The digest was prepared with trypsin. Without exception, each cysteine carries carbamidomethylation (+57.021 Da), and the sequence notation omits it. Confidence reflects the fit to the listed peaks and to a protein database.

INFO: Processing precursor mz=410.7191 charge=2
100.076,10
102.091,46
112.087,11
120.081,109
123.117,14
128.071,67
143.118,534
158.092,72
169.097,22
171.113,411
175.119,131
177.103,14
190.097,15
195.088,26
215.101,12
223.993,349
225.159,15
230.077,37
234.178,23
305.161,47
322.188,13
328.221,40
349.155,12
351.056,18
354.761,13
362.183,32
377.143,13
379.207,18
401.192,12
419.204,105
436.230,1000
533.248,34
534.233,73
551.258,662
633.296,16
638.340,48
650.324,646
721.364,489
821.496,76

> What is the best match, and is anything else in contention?
VAVN[Deamidated]GGFR
Chance of being right: 0.99

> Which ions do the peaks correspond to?
436.23 y4
551.26 y5
650.32 y6
143.12 a2
721.36 y7
171.11 b2
175.12 y1
120.08 Imm-F
419.20 y4-NH3
534.23 y5-NH3
158.09 y1-NH3
305.16 y2-NH3
230.08 internal N[Deamidated]GG
362.18 y3-NH3
379.21 y3
633.30 y6-NH3
377.14 internal N[Deamidated]GGF
322.19 y2
215.10 internal VN[Deamidated]
112.09 Imm-R-NH3

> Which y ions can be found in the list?
y1, y2, y3, y4, y5, y6 and y7.

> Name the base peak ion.
Ion y4 is the peak at m/z 436.230: the last 4 residues (GGFR), charge 1+.

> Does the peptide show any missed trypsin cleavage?
There are none.